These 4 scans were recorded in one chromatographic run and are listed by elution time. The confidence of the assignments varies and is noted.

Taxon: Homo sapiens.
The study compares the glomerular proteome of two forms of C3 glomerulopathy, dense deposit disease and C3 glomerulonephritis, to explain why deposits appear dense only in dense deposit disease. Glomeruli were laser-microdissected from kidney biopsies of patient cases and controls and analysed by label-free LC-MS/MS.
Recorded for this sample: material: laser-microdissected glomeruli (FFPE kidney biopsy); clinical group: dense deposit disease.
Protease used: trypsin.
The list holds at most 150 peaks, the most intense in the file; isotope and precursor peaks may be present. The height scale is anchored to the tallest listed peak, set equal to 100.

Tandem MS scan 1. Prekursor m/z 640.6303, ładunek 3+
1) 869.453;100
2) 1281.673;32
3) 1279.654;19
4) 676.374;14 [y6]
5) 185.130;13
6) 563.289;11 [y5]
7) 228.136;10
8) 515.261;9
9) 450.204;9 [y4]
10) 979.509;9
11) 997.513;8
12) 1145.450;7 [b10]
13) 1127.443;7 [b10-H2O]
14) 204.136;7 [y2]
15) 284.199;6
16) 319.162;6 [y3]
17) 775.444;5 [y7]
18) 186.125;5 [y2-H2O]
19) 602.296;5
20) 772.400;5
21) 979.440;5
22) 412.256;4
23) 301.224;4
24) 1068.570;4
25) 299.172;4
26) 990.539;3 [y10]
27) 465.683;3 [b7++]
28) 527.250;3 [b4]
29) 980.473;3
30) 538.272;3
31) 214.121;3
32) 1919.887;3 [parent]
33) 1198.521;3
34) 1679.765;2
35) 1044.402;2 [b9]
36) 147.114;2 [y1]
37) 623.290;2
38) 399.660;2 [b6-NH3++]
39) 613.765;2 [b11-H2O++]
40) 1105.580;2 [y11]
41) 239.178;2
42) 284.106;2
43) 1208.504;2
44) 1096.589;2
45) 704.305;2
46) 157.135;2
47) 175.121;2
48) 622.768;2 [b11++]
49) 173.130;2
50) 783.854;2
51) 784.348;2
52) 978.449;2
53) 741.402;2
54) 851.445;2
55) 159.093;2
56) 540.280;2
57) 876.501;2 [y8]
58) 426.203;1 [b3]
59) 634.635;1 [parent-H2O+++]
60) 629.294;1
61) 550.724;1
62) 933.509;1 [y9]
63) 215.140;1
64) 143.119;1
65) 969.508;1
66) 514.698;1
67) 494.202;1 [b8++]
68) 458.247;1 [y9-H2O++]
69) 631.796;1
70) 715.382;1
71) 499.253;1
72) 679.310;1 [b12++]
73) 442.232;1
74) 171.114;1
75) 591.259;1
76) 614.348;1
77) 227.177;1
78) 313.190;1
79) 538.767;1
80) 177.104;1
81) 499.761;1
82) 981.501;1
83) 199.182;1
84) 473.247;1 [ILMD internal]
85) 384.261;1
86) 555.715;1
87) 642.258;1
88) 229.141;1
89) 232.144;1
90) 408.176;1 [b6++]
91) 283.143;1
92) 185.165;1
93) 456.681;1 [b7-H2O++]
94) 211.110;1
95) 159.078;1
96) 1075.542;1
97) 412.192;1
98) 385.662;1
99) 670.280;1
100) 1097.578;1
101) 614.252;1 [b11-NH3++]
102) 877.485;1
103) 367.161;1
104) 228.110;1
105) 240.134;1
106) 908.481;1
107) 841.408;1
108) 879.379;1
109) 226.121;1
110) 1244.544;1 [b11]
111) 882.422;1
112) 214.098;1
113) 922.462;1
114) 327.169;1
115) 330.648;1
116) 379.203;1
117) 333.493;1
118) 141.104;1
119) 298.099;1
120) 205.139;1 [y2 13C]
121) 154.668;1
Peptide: KC(cam)HTC(cam)QN(deam)GGTVILMDGK, probable

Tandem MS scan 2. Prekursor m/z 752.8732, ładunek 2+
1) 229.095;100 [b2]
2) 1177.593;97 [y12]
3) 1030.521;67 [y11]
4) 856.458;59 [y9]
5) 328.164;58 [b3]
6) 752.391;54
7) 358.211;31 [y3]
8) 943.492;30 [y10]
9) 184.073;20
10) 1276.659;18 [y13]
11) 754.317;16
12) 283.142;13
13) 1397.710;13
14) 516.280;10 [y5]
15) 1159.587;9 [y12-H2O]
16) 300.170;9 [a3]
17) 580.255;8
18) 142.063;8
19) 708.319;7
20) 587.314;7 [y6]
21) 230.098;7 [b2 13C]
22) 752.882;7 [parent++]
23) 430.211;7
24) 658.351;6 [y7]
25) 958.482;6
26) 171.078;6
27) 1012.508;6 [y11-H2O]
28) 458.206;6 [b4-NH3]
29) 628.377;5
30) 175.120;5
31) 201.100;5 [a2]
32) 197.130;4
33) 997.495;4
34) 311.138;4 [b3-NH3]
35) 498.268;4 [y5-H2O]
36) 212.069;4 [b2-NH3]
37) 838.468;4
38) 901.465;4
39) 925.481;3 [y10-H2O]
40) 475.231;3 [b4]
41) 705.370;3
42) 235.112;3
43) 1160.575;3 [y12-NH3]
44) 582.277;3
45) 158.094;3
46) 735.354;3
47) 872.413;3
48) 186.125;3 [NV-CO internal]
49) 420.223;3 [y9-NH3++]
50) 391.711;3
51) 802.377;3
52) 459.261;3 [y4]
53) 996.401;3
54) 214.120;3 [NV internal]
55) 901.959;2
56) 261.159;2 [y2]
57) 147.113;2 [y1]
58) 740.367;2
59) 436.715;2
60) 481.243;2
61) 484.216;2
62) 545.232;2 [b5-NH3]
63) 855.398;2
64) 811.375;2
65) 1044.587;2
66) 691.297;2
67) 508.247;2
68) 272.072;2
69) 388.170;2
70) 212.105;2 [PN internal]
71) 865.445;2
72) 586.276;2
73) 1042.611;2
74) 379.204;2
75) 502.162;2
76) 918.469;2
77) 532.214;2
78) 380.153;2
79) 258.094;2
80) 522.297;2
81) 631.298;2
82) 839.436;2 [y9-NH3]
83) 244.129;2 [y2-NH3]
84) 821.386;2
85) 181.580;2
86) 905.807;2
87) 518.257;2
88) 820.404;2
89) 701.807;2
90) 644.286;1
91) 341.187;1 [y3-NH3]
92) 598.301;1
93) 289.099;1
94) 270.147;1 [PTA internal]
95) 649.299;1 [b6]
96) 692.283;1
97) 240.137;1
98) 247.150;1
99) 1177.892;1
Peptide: (cam)-GNVFSSPTAAGTPNK, likely

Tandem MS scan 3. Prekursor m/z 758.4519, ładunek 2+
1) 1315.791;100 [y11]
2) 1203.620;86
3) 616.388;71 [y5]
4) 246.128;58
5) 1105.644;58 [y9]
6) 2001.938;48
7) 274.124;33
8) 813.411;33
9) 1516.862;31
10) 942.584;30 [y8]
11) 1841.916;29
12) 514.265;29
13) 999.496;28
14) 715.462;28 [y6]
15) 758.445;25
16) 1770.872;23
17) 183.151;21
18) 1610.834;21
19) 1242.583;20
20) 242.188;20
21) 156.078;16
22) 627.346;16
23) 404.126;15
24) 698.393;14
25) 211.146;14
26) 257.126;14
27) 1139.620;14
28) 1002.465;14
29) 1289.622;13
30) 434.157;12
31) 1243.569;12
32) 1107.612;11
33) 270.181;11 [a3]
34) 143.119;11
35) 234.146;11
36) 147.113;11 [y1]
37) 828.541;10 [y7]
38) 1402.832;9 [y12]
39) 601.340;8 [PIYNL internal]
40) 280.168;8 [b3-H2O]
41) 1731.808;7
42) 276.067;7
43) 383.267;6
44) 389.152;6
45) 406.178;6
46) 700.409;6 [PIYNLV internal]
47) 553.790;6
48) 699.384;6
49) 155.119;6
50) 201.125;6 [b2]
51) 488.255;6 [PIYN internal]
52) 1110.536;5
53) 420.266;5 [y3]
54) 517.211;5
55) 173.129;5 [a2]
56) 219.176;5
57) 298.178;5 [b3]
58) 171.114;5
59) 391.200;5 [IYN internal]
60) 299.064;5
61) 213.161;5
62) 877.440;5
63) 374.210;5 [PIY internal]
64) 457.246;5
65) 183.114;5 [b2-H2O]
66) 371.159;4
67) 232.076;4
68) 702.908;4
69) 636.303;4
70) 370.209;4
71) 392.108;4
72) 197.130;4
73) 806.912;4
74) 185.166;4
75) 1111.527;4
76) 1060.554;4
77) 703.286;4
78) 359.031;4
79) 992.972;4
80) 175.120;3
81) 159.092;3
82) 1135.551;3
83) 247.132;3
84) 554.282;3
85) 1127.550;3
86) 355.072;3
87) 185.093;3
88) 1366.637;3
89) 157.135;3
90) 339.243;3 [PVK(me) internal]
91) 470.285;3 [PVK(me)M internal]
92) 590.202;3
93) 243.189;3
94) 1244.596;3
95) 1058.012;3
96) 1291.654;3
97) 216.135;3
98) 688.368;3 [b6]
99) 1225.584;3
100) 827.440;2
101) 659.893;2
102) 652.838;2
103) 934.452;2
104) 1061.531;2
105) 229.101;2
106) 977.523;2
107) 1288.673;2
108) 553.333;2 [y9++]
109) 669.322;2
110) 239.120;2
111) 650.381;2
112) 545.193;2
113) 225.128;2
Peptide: LSPIYNLVPVK(me)MK, likely; alternatively LSPIYNLVPVKMK(me), unlikely

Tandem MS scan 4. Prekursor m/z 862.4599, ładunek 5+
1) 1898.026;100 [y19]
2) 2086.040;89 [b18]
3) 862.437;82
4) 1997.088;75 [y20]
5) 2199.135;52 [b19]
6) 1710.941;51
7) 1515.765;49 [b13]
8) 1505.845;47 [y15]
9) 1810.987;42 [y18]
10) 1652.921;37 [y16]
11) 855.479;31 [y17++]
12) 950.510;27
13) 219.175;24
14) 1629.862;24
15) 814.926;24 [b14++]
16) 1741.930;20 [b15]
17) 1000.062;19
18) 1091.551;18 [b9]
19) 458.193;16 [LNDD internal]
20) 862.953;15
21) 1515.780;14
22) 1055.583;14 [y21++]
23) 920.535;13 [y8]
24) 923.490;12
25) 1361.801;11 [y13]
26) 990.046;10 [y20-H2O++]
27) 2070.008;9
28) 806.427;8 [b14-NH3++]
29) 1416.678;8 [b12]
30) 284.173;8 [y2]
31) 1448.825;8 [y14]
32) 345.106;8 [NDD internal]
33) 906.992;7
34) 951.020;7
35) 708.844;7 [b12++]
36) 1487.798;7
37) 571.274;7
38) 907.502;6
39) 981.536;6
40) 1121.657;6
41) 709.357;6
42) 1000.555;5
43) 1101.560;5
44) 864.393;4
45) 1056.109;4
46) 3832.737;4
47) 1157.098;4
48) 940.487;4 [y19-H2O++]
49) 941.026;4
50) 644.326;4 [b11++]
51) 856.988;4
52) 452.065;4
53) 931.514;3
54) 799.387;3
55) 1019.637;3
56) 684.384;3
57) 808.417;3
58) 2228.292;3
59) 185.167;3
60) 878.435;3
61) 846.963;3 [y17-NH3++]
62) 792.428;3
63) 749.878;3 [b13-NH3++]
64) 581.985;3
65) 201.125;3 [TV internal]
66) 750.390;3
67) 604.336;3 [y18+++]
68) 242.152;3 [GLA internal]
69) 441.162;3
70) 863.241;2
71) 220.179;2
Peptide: MTDK(fo)NFLGRPVEVLLNDDLIVSTGFGSGLATVHVTTVVHK, unlikely; alternatively (fo)-MTDKNFLGRPVEVLLNDDLIVSTGFGSGLATVHVTTVVHK, unlikely